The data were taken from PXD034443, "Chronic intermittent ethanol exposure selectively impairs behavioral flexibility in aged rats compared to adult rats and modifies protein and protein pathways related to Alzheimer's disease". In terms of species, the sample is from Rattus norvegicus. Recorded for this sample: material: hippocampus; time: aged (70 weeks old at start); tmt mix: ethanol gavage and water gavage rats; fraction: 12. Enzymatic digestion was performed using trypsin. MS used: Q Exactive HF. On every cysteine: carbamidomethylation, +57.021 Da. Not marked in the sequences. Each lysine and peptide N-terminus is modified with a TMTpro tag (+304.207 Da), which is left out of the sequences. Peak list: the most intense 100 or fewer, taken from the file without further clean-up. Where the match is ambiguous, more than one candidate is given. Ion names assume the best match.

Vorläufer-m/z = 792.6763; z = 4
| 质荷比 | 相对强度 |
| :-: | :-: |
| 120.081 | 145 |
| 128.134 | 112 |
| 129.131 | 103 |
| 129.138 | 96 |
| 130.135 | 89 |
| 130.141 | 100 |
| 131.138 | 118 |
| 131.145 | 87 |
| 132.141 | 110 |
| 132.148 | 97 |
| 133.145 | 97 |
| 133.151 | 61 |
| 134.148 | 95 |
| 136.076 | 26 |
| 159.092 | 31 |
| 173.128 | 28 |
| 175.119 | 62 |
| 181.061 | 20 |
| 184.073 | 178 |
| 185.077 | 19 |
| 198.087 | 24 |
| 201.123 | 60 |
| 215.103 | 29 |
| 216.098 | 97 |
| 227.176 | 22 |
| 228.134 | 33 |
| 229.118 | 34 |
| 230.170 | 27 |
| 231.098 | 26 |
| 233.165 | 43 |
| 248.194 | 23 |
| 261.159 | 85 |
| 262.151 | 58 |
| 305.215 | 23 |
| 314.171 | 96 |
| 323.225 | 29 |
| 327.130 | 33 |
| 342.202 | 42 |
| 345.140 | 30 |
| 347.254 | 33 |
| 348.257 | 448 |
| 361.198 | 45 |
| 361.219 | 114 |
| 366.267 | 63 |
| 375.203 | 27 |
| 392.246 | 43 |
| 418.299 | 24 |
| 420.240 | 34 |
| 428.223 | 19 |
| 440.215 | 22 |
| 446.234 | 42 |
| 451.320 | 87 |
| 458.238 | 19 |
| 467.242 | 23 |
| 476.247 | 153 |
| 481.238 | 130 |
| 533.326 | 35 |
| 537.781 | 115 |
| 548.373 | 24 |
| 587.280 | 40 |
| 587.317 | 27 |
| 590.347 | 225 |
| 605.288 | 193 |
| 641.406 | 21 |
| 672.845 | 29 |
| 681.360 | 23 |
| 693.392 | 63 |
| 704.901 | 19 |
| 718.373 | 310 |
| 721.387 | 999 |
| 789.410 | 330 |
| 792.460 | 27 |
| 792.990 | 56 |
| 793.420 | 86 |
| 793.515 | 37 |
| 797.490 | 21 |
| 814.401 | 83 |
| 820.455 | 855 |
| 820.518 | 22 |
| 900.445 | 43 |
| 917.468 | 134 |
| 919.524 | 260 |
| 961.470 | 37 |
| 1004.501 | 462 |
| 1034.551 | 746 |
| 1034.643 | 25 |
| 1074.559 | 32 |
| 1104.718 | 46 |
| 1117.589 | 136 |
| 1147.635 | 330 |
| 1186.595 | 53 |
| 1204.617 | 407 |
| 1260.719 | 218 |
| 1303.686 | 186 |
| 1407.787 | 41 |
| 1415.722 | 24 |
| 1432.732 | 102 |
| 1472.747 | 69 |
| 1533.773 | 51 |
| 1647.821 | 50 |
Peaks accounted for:
* 175.12 = y1+ +R
* 262.15 = y2+ +S
* 361.22 = y3+ +V
* 476.25 = y4+ +D
* 605.29 = y5+ +E
* 718.37 = y6+ +L
* 789.41 = y7+ +A
* 917.47 = y8+ +Q
* 1004.50 = y9+ +S
* 1117.59 = y10+ +L
* 1204.62 = y11+ +S
* 1303.69 = y12+ +V
* 1432.73 = y13+ +E
* 1533.77 = y14+ +T
* 1647.82 = y15+ +N
* 420.24 = b1+ +D
* 533.33 = b2+ +L
* 590.35 = b3+ +G
* 721.39 = b4+ +M
* 820.46 = b5+ +V
* 919.52 = b6+ +V
* 1034.55 = b7+ +D
* 1147.64 = b8+ +L
* 1260.72 = b9+ +I
* 1407.79 = b10+ +F
* 458.24 = y4-H2O+
* 587.28 = y5-H2O+
* 900.45 = y8-NH3+
* 1186.60 = y11-H2O+
* 392.25 = a1+
* 693.39 = a4+
* 792.46 = a5+
* 173.13 = internal SL-CO
* 198.09 = internal NT-H2O
* 201.12 = internal SL
* 215.10 = internal VD
* 216.10 = internal NT
* 227.18 = internal LI
* 228.13 = internal LN
* 229.12 = internal DL
* 231.10 = internal TE
* 233.17 = internal IF-CO
* 261.16 = internal IF
* 314.17 = internal VVD
* 327.13 = internal NTE-H2O
* 342.20 = internal DLI
* 345.14 = internal NTE
* 375.20 = internal FLN
* 120.08 = F immonium
* 305.22 = whole tag
* 128.13 = reporter
* 129.13 = reporter
* 129.14 = reporter
* 130.14 = reporter
* 130.14 = reporter
* 131.14 = reporter
* 131.15 = reporter
* 132.14 = reporter
* 132.15 = reporter
* 133.15 = reporter
* 133.15 = reporter
* 134.15 = reporter
ID: DLGMVVDLIFLNTEVSLSQALEDVSR, 0.99
Error: +0.1 ppm
Intensity explained: 81%
Bond coverage: 25 of 25
Organism: Rattus norvegicus
Observed mass: 3166.676 Da